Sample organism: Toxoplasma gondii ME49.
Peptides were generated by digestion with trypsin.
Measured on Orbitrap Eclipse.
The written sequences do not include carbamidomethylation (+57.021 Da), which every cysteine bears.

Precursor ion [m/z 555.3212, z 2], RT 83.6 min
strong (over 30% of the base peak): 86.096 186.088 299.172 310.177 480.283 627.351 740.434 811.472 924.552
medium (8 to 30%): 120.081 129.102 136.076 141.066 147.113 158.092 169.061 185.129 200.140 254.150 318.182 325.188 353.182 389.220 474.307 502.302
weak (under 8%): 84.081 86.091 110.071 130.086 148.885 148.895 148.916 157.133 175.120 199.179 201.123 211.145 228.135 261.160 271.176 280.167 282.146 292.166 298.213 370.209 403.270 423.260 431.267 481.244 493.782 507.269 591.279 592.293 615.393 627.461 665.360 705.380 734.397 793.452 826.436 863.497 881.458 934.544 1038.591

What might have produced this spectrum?
ANLALFGLYK
Certainty: 0.99
Close rivals: none

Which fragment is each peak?
147.113 y1 +K | 310.177 y2 +Y | 423.260 y3 +L | 480.283 y4 +G | 627.351 y5 +F | 740.434 y6 +L | 811.472 y7 +A | 924.552 y8 +L | 1038.591 y9 +N | 186.088 b2 +AN | 299.172 b3 +L | 370.209 b4 +A | 129.102 y1-18 | 130.086 y1-17 | 292.166 y2-18 | 169.061 b2-17 | 282.146 b3-17 | 353.182 b4-17 | 158.092 a2 | 271.176 a3 | 157.133 LA-28 internal | 185.129 LA internal | 200.140 NL-28 internal | 228.135 NL internal | 261.160 LF internal | 298.213 LAL internal | 318.182 LFG internal | 389.220 ALFG internal | 431.267 LFGL internal | 481.244 FGLY internal | 84.081 Imm-K-17 | 86.096 Imm-L/I | 120.081 Imm-F | 136.076 Imm-Y

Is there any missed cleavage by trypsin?
No site was missed.

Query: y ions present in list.
y1, y2, y3, y4, y5, y6, y7, y8 and y9.

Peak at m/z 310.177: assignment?
It is y2 at m/z 310.177: the last 2 residues (YK), charge 1+.